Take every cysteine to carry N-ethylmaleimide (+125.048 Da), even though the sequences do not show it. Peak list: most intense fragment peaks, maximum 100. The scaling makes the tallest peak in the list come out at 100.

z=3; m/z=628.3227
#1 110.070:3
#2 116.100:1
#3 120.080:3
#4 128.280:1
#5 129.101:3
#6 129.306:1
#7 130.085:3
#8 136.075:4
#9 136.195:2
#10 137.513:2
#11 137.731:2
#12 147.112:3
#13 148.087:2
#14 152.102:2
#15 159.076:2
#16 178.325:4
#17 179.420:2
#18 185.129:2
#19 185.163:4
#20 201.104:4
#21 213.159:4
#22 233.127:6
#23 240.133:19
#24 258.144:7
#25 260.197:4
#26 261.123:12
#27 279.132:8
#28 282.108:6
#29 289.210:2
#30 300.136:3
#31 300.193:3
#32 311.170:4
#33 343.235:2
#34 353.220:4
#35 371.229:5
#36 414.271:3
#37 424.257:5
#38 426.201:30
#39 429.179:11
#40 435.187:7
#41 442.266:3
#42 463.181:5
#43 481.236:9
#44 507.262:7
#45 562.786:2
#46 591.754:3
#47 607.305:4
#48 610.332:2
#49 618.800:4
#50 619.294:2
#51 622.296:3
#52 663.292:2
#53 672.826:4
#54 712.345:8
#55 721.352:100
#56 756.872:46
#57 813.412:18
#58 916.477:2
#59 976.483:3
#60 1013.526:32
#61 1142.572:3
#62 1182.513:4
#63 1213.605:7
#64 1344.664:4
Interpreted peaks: 147.112 y1+ +K; 260.197 y2+ +L; 916.477 y8+; 1013.526 y9+ +P; 507.262 y9++; 1142.572 y10+ +E; 1213.605 y11+ +A; 607.305 y11++; 672.826 y12++ +M; 721.352 y13++ +P; 756.872 y14++ +A; 813.412 y15++ +L; 159.076 b2+ +AS; 258.144 b3+ +V; 371.229 b4+ +L; 442.266 b5+ +A; 129.101 y1-H2O+; 130.085 y1-NH3+; 562.786 y10-H2O++; 712.345 y13-H2O++; 240.133 b3-H2O+; 353.220 b4-H2O+; 424.257 b5-H2O+; 343.235 a4+; 414.271 a5+; 185.129 int LA; 185.163 int VL-CO; 213.159 int VL; 300.136 int APM; 300.193 int SVL; 429.179 int PMAE; 663.292 int PMAEPH; 110.070 immonium H
Top candidate: ASVLAPMAEPHTTSTELK
Confidence: almost certain
Mods: none | Chemical formula: C81H135N21O28S | Monoisotopic mass: 1881.9506 Da | Error: -2.3 ppm | Backbone bonds with an ion: 11 of 17 | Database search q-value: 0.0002 | Stretches of unproven order: A1-S2, H11-E16

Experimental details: The study's record names Yarrowia lipolytica and Rhodotorula toruloides. Sample conditions: strain: IFO0880; material: cells; method: label-free data-dependent acquisition, Orbitrap Fusion Lumos. Peptides were generated by digestion with trypsin. Fragmentation was done with HCD.